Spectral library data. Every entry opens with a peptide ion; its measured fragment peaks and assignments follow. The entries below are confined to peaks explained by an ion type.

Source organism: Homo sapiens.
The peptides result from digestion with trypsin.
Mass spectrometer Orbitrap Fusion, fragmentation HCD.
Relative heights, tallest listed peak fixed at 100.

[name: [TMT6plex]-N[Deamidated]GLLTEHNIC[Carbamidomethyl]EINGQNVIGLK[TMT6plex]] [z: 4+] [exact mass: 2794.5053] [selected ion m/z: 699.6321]
#Peak m/z	relative abundance	Ion
172.071	8	internal NG
186.087	6	internal GQ
230.169	28	tag ion
300.130	5	internal NGQ
345.196	25	b1
376.274	45	y1
403.163	5	internal IC[Carbamidomethyl]E
489.358	25	y2
498.269	20	b7(2+)
515.302	6	b3
546.380	100	y3
555.291	58	b8(2+)
611.833	33	b9(2+)
628.379	7	b4
659.464	67	y4
691.849	24	b10(2+)
701.441	10	a5
729.435	6	b5
756.371	47	b11(2+)
758.531	5	y5
812.912	15	b12(2+)
858.477	19	b6
869.936	8	b13(2+)
898.439	9	b14(2+)
995.532	6	b7
1109.571	7	b8
1222.663	5	b9
$$$$
How sure: 99%

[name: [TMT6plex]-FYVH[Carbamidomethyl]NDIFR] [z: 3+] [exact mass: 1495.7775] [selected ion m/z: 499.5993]
#Peak m/z	relative abundance	Ion
120.080	90	imm. F
136.075	40	imm. Y
158.092	16	y1-NH3
175.119	62	y1
230.170	57	tag ion
322.186	11	y2
417.227	26	b4(2+)
424.156	10	internal H[Carbamidomethyl]ND
429.711	27	y6(2+)
435.274	24	y3
474.247	13	b5(2+)
474.750	13	b5(2+) M+1
479.249	21	y7(2+)
523.240	12	b6-NH3(2+)
531.763	100	b6(2+)
540.304	20	b2
550.298	9	y4
560.780	31	y8(2+)
664.341	13	y5
858.422	16	y6
1120.542	13	y8
$$$$
How sure: 90%